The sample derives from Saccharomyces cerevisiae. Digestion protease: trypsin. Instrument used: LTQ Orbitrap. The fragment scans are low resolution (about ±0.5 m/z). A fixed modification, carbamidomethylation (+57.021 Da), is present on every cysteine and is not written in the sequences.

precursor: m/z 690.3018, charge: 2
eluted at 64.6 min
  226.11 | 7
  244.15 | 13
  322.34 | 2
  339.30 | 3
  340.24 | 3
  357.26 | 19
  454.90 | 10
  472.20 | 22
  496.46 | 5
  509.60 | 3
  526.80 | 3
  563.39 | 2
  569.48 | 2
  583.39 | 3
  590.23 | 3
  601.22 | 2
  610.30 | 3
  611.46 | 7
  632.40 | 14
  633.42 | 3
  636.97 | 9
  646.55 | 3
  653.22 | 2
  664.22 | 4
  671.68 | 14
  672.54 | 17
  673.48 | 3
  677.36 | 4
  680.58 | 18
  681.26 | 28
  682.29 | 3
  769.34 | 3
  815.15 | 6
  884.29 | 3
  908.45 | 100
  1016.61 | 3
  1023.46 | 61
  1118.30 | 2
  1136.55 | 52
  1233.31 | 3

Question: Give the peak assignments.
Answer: 496.46 = y4 | 611.46 = y5 +D | 908.45 = y8 +PEA | 454.90 = y8++ | 1023.46 = y9 +D | 1136.55 = y10 +L | 244.15 = b2 +NE | 357.26 = b3 +L | 472.20 = b4 +D | 769.34 = b7 +PEA | 884.29 = b8 +D | 226.11 = b2-H2O | 339.30 = b3-H2O | 340.24 = b3-NH3

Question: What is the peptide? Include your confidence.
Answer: NELDPEADSFDK - confident, 99%

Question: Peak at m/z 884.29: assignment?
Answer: The peak at m/z 884.29 is b8: the first 8 residues (NELDPEAD), charge 1+.

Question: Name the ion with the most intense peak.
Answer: What appears at m/z 908.45 is y8, namely the last 8 residues (PEADSFDK), charge 1+.

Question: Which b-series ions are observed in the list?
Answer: b2, b3, b4, b7 and b8.